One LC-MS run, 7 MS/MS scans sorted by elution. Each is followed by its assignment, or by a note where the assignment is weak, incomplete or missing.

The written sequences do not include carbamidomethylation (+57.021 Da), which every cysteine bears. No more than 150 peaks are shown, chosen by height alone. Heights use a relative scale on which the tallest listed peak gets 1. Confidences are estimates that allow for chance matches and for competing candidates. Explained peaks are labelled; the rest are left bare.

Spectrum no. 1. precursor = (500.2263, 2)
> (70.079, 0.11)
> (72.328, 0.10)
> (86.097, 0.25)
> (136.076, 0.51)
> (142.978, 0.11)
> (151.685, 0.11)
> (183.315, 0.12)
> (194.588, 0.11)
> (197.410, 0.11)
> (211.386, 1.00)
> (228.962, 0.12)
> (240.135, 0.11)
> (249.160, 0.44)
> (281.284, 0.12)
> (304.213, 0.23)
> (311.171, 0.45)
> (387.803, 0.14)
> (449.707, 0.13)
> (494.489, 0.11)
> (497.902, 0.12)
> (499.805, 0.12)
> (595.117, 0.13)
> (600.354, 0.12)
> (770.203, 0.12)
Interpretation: no peptide assigned
Precursor neutral mass: 998.438 Da

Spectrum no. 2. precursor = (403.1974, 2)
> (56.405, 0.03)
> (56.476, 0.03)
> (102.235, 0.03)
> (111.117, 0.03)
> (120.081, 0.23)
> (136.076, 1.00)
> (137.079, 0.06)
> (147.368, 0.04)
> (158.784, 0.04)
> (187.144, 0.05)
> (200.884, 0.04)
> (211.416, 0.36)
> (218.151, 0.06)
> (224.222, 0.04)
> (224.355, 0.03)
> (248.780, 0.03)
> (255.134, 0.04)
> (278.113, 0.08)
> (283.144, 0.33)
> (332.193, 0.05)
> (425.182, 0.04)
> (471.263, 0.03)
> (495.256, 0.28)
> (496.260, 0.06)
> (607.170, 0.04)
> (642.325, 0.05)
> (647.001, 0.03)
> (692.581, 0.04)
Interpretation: no confident match
Precursor neutral mass: 804.380 Da

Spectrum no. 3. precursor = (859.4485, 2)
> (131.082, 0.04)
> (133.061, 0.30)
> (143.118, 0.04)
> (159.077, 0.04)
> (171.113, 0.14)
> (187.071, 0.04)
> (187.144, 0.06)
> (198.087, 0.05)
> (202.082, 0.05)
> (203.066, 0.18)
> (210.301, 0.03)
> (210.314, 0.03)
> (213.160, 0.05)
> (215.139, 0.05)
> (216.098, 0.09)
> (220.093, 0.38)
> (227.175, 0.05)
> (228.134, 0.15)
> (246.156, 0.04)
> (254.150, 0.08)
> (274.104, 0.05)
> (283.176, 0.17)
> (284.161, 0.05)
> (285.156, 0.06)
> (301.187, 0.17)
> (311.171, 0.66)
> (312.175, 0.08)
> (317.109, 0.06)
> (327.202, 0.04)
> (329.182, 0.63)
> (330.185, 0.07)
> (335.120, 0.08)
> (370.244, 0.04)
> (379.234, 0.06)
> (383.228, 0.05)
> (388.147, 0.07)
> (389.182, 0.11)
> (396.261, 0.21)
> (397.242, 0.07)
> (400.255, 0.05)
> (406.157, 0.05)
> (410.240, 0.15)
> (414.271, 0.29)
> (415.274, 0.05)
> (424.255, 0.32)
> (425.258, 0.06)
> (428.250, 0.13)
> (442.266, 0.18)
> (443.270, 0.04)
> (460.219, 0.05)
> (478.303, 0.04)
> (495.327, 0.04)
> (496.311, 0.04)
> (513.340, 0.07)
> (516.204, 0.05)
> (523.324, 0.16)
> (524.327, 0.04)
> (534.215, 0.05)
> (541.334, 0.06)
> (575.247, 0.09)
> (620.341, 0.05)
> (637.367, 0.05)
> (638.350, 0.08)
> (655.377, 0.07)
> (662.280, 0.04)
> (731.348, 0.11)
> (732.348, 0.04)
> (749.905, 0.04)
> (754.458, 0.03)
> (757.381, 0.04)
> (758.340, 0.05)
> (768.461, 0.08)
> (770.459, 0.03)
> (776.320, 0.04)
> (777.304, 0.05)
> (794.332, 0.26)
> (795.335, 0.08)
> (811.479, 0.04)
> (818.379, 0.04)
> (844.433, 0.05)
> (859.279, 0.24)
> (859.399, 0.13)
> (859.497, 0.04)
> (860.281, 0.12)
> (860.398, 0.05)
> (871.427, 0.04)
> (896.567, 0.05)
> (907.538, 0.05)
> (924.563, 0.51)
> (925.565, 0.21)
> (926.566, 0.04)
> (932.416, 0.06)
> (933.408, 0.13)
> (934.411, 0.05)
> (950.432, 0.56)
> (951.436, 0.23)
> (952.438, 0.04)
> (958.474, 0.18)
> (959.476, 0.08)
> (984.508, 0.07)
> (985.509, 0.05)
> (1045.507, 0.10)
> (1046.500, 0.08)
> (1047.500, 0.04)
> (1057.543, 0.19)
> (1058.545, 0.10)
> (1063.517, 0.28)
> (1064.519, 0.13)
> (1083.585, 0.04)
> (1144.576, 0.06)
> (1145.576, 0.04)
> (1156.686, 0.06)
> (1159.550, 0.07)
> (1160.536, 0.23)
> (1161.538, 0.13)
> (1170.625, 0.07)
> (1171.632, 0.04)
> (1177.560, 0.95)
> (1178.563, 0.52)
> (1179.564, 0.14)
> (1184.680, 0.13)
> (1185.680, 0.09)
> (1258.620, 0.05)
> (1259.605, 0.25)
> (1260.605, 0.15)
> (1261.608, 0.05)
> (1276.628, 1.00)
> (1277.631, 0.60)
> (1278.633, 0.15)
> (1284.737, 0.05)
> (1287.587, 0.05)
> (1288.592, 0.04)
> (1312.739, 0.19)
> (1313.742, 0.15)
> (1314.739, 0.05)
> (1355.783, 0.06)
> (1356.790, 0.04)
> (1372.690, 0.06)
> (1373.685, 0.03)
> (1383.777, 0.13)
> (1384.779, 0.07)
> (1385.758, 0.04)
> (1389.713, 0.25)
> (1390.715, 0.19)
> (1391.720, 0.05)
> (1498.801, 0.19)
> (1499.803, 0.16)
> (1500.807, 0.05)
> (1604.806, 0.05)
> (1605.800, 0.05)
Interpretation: unidentified
Precursor neutral mass: 1716.882 Da

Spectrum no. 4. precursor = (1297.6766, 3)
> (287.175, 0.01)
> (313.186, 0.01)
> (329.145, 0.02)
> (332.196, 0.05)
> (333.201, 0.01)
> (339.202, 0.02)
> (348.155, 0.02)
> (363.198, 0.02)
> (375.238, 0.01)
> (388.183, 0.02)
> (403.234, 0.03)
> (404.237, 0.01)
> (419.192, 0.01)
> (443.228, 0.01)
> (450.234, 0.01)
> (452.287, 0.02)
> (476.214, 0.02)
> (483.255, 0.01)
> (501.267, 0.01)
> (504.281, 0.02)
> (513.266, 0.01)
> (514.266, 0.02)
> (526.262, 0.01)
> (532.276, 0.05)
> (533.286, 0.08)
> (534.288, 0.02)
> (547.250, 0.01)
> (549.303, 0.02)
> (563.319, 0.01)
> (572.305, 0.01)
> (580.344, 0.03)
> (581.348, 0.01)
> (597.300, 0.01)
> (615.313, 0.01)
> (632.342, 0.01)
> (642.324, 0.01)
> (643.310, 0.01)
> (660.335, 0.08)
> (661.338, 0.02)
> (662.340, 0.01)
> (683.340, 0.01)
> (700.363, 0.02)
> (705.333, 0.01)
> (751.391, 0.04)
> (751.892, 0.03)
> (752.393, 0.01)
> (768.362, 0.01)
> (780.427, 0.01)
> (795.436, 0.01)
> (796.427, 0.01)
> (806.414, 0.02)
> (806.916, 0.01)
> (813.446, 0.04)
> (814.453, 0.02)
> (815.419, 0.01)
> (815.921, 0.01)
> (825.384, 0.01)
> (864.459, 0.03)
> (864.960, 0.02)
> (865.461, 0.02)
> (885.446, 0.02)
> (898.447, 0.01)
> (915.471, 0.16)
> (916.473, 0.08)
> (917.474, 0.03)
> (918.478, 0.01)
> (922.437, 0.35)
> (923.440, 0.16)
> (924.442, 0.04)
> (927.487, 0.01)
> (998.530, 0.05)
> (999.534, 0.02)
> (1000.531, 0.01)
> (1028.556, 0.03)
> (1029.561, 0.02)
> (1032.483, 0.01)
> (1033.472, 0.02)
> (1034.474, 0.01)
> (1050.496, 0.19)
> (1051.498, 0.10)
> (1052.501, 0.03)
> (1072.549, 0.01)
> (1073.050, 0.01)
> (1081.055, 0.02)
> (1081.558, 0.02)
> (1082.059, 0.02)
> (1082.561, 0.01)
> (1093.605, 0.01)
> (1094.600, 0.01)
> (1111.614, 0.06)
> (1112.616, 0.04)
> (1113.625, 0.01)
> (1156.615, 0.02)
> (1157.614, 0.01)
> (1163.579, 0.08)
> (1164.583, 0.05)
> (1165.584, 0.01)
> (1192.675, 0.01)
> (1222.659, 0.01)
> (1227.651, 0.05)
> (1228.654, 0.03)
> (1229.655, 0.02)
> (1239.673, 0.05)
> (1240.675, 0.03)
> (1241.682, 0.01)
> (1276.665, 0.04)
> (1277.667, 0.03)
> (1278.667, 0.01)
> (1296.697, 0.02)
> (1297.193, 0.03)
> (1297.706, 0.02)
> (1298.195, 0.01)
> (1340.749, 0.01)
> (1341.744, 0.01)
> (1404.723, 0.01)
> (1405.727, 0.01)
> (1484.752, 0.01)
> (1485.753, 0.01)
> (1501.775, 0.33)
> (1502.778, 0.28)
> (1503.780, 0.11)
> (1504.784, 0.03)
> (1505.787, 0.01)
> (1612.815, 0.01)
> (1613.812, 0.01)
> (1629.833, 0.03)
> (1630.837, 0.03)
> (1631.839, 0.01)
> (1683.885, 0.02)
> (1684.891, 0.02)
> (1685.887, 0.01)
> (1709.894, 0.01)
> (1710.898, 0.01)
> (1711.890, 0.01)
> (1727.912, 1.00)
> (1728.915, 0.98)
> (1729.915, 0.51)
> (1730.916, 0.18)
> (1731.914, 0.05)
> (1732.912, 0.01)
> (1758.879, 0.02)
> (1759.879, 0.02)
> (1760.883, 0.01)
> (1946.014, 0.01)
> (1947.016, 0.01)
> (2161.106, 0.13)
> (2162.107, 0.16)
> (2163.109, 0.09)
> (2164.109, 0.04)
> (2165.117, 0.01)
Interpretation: unknown
Precursor neutral mass: 3890.008 Da

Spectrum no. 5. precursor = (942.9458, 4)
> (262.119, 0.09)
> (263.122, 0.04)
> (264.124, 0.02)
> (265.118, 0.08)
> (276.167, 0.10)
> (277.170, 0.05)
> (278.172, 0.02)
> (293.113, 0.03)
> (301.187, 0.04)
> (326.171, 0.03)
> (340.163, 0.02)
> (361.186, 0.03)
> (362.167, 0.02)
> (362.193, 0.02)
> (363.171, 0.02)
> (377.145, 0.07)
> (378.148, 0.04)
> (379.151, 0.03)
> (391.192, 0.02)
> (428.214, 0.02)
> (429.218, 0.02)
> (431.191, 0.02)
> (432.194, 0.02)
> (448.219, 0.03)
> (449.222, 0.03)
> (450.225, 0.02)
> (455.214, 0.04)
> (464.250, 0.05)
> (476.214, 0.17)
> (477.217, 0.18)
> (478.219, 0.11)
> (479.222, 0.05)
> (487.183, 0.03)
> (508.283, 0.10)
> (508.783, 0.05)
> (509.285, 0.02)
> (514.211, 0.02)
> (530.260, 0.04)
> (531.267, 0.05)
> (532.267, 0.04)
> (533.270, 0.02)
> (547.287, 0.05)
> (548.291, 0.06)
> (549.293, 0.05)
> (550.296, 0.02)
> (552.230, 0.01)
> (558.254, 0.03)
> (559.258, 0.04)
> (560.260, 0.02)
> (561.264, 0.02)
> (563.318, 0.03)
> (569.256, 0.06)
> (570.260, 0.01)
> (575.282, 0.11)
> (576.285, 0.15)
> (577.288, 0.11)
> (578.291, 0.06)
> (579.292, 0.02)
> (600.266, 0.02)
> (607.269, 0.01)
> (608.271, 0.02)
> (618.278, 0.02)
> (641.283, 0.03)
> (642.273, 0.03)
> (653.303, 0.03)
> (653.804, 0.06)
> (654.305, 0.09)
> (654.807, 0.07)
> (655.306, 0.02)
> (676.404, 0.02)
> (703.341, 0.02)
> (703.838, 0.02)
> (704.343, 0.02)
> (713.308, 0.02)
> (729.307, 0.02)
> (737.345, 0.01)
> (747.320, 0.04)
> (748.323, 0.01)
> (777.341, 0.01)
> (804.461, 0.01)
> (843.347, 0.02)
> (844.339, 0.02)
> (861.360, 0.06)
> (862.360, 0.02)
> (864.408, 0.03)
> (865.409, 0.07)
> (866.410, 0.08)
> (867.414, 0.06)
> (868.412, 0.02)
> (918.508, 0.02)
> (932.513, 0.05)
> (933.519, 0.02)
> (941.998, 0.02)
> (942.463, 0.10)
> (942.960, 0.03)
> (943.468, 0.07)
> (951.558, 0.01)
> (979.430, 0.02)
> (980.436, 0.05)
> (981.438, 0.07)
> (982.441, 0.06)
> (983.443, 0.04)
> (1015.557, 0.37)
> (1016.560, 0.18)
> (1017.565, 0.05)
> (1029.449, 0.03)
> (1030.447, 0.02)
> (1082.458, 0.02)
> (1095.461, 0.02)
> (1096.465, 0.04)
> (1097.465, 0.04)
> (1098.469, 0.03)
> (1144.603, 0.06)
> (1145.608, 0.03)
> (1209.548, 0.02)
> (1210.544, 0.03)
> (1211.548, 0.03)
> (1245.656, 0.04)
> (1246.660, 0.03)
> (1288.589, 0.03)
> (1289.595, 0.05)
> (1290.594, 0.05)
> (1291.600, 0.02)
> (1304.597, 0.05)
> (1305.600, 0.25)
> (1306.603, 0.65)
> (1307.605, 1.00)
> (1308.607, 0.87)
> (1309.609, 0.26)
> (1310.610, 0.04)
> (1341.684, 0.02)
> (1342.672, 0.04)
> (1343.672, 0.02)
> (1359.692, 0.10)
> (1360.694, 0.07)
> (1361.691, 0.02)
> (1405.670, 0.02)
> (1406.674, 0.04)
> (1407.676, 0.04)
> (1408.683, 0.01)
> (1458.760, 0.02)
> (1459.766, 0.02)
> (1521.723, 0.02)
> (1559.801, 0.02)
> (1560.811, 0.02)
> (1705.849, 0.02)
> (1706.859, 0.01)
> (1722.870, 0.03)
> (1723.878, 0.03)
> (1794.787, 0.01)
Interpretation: unidentified
Precursor neutral mass: 3767.754 Da

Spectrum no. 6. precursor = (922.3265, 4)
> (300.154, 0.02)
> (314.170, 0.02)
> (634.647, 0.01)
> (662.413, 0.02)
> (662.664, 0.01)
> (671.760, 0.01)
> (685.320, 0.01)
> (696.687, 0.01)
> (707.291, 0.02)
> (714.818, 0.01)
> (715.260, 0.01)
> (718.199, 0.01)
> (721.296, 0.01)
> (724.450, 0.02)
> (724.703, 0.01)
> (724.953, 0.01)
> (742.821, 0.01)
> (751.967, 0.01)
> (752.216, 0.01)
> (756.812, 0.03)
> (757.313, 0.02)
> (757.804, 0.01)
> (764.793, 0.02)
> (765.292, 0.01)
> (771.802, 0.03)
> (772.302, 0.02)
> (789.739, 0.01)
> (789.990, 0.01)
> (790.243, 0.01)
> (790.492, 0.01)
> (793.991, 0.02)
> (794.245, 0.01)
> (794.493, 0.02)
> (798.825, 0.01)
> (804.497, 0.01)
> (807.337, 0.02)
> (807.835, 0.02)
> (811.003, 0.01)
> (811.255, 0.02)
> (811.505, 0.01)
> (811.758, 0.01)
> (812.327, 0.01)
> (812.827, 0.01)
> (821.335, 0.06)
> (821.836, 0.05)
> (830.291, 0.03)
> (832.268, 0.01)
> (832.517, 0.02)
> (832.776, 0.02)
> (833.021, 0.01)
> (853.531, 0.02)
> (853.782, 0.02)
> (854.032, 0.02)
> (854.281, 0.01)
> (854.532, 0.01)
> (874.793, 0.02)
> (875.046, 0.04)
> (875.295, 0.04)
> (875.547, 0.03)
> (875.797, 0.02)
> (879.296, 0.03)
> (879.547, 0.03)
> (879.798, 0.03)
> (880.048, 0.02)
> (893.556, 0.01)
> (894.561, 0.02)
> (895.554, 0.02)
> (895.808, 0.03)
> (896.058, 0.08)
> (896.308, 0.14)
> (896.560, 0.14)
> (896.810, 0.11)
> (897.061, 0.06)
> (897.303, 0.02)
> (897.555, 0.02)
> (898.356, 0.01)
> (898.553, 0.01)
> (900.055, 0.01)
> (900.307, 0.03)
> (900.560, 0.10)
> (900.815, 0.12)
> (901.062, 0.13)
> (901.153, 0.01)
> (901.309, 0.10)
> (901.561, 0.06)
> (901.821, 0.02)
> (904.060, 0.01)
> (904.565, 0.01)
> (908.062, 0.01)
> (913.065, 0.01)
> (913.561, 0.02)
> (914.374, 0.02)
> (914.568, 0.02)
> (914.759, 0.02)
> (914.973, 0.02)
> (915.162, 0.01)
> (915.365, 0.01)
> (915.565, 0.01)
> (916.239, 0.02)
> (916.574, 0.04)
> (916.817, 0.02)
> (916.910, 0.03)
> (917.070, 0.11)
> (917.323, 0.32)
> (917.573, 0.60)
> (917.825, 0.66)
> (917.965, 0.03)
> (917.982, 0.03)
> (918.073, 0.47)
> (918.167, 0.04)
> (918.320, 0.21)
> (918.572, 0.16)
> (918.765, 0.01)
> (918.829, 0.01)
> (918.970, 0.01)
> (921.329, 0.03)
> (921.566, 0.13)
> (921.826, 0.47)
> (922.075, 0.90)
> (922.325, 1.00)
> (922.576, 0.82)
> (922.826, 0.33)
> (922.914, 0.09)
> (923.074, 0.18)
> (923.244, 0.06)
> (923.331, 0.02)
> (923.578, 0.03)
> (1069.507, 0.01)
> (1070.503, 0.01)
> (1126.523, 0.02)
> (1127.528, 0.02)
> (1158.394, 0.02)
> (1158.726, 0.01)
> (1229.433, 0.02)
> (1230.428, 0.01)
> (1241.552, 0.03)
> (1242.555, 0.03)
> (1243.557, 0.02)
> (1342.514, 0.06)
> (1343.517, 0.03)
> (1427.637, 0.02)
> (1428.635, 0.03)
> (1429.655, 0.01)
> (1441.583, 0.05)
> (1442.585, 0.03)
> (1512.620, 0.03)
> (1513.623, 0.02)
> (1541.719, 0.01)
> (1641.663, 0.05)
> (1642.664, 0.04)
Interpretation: unassigned
Precursor neutral mass: 3685.277 Da

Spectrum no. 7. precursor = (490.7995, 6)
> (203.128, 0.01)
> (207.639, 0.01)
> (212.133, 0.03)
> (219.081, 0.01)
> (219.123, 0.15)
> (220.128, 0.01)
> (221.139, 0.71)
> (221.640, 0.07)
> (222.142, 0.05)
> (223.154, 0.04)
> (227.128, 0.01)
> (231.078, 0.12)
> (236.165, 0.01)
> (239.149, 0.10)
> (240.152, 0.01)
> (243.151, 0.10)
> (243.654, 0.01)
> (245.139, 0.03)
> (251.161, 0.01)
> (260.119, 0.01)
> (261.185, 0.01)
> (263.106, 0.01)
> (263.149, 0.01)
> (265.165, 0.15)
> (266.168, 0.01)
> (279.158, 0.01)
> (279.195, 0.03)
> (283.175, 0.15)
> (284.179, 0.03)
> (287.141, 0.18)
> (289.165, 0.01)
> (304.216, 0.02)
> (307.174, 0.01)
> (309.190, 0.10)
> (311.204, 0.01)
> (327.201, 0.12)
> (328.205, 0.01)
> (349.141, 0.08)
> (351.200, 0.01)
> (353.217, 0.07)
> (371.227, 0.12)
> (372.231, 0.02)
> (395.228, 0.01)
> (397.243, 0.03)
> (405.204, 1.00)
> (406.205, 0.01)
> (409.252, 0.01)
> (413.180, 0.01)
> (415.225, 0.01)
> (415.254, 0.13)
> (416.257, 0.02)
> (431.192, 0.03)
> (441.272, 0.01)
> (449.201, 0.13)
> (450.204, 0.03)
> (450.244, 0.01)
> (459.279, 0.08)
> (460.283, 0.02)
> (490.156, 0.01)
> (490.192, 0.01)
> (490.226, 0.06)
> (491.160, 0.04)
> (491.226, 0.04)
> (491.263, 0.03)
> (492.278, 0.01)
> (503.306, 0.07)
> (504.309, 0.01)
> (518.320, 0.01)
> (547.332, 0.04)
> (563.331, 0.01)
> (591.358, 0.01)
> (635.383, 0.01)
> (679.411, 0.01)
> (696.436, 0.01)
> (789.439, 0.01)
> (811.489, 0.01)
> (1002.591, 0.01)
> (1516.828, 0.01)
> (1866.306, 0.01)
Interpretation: no confident match
Precursor neutral mass: 2938.753 Da

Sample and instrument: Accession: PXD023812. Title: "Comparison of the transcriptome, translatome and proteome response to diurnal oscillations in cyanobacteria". The sample derives from Synechocystis sp. PCC 6803 substr. GT-I. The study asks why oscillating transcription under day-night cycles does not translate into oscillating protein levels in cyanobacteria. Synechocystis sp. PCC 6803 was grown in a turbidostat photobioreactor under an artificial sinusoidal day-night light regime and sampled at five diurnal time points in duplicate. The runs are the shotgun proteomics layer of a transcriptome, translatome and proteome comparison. Sample conditions: strain: PCC 6803 substrain GT-I; material: cells; medium: BG-11; setting: turbidostat photobioreactor, artificial day-night light regime, 7% CO2. Digestion of the proteins employed trypsin. Peptides were fragmented with HCD and the spectra were recorded on Q Exactive HF.